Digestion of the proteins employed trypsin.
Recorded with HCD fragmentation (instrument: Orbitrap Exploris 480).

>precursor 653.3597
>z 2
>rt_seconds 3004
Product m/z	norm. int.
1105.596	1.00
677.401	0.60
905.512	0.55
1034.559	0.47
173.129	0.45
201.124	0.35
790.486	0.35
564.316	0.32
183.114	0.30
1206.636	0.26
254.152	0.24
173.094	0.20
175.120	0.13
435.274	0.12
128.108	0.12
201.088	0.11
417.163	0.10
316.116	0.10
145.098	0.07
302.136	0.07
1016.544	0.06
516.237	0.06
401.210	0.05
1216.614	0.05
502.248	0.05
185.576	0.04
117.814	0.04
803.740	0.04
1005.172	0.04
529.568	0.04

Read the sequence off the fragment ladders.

Given a precursor m/z of 653.3597 and a charge of 2+, the neutral mass equals 1304.705 Da.

y fragments, read from the C-terminus, starting with one water and one proton (19.018):
y1 175.120: +156.102 = R
y3 435.274: +260.154 = a gap that could be F + L/I
y4 564.316: +129.042 = a gap consistent with E
y5 677.401: +113.085 = L/I
y6 790.486: +113.085 = L/I
y7 905.512: +115.026 = D
y8 1034.559: +129.047 = E
y9 1105.596: +71.037 = A
y10 1206.636: +101.040 = T
Intact peptide (MH+) less the final y ion: 99.08 = V

Here is the b series, read from the N-terminus and starting from a proton (1.007):
b2 201.124: +200.117 = a gap that could be L/I + S, or T + V
b 516.237: +315.113 = a gap that could be E + W

Result: VTAEDLL<129.042><260.154>R, incomplete where a mass is shown. Mass does not tell L from I, so L stands for either.

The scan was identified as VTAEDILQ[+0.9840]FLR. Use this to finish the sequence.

129.042 Da is Q[+0.9840], whose residues add up to 129.043.
260.154 Da is FL, whose residues add up to 260.152.
Calculated mass 1304.698 Da; observed 1304.705 Da.

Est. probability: 99%
Peak annotations:
m/z 1105.596: y9
m/z 677.401: y5
m/z 905.512: y7
m/z 1034.559: y8
m/z 173.129: a2
m/z 201.124: b2
m/z 790.486: y6
m/z 564.316: y4
m/z 183.114: b2-H2O
m/z 1206.636: y10
m/z 254.152: b3-H2O
m/z 173.094: int(TA)
m/z 175.120: y1
m/z 435.274: y3
m/z 201.088: int(AE)
m/z 417.163: int(TAED)
m/z 316.116: int(AED)
m/z 145.098: int(TA-CO)
m/z 302.136: int(TAE)
m/z 1016.544: y8-H2O
m/z 516.237: b5